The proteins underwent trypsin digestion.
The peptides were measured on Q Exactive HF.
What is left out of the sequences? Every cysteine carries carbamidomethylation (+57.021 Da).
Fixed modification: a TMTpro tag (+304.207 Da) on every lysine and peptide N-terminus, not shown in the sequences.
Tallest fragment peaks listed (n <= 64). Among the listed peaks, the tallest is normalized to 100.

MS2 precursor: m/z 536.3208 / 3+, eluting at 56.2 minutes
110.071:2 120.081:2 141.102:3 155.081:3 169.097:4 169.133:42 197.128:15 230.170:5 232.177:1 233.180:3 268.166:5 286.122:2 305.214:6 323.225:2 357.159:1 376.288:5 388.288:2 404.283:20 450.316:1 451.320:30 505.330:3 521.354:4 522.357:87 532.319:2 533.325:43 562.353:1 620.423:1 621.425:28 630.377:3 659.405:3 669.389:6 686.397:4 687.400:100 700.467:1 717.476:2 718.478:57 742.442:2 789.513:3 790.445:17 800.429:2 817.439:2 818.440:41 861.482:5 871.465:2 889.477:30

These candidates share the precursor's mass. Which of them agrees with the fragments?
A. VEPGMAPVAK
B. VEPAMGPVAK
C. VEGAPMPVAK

The answer is VEPGMAPVAK, option A. Number of matched b and y ions: 11 for A, 8 for B and 7 for C.

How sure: 0.99
Marked peaks:
687.400 → b4
522.357 → y2
718.478 → y4
533.325 → b2
169.133 → internal-PV-28
818.440 → b5
889.477 → b6
451.320 → y1
621.425 → y3
404.283 → b1
790.445 → a5
197.128 → internal-PV
669.389 → b4-18
305.214 → intact tag
861.482 → a6
268.166 → internal-APV
376.288 → a1
169.097 → internal-AP
155.081 → internal-PG
789.513 → y5
505.330 → a2
659.405 → a4
141.102 → internal-AP-28
630.377 → b3
286.122 → internal-PGM
800.429 → b5-18
871.465 → b6-18
700.467 → y4-18
357.159 → internal-PGMA